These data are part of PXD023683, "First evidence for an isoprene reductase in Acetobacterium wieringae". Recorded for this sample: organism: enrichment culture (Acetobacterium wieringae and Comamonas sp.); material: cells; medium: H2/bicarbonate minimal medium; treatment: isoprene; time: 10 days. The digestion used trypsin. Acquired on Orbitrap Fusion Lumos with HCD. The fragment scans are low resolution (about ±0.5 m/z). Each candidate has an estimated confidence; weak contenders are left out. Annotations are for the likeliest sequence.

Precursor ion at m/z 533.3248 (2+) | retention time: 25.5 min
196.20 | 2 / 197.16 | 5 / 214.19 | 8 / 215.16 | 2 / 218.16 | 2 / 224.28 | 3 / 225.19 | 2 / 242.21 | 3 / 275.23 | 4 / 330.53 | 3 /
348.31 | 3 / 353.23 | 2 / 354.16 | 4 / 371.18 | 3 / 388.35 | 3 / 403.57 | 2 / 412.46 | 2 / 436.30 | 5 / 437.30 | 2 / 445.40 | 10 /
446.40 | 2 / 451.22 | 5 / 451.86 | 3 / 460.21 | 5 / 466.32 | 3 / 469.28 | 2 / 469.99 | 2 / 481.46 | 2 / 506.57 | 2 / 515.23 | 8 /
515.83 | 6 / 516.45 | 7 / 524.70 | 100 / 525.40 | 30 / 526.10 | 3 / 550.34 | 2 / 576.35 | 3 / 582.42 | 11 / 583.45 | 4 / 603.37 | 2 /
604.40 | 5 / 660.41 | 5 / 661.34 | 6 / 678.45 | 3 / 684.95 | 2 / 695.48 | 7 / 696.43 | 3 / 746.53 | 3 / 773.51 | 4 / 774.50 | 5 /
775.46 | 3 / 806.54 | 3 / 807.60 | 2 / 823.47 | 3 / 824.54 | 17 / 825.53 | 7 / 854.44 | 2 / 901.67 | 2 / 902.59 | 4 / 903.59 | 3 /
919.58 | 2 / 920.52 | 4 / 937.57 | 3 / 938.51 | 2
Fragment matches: y2 +KK 275.23, y3 +L 388.35, y4 +G 445.40, y5 +H 582.42, y6 +I 695.48, y7 +E 824.54, y8 +L 937.57, b2 +QL 242.21, b3 +E 371.18, y7-18 806.54, b3-18 353.23, b3-17 354.16, b4-18 466.32, b5-18 603.37, b5-17 604.40, b6-18 660.41, b6-17 661.34, b7-18 773.51, b7-17 774.50, b8-17 902.59, a2 214.19, precursor-18^2 524.70, y4 isotope 446.40, y5 isotope 583.45, y6 isotope 696.43, b7-17 isotope 775.46, y7 isotope 825.53, y8 isotope 938.51
ID: QLEIHGLKK - firm, 99%
Formula: C48H84N14O13
Precursor error: +0.8 ppm
Matched intensity: 62%
Measured neutral mass: 1064.635 Da
Residues whose order the peaks leave open: none